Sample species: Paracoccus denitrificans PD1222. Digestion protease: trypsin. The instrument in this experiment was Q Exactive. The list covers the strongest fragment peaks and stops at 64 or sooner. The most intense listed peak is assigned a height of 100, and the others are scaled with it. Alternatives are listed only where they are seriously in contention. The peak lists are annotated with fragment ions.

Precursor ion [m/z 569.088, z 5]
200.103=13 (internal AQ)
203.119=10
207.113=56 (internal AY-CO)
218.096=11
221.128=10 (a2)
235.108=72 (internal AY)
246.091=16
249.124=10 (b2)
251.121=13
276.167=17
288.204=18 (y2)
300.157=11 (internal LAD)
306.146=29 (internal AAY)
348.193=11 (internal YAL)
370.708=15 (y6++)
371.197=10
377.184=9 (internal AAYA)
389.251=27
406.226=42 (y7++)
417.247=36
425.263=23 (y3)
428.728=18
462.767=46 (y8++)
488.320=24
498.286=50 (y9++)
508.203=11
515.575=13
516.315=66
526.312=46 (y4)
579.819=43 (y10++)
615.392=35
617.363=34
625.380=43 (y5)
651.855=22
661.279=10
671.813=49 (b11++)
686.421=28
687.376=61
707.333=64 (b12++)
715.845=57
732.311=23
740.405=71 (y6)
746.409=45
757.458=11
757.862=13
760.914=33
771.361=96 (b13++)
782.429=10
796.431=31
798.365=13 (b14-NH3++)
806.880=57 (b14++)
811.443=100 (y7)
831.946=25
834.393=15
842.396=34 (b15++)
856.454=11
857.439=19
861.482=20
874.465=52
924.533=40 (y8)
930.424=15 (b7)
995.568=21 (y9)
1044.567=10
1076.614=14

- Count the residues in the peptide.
  25 residues.

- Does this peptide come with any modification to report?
  None.

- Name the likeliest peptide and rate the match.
  FTDWSHRPLSDAQAAYALADVTHLR, 99%
Probably mixed in: KVLADLAVHEPEAFAAVVAQAK, charge 4, m/z 570.07; its peaks: 417.247 y4 | 516.315 y5 | 686.421 y7 | 757.458 y8 | 1076.614 b10